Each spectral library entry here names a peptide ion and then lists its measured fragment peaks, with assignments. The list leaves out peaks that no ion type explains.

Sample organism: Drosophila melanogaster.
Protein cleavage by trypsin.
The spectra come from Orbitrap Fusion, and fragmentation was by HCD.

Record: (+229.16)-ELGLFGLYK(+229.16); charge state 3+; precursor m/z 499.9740
120.081	47	Imm-F
136.076	21	Imm-Y
143.118	8	int(LG-CO)
171.113	1	int(LG)
177.102	1	int(FG-CO)
205.097	3	int(FG)
230.170	16	whole tag
270.173	3	y2 2+
331.218	4	a1
359.213	14	b1
359.249	1	y1-NH3
376.276	67	y1
444.302	3	a2
472.297	12	b2
529.319	72	b3
539.339	100	y2
614.408	27	a4
624.392	1	b4-H2O
642.403	81	b4
652.424	10	y3
709.446	23	y4
761.477	6	a5
789.472	18	b5
818.499	2	a6
846.494	47	b6
856.514	2	y5
931.583	3	a7
959.578	3	b7
Assignment confidence: very strong, 99%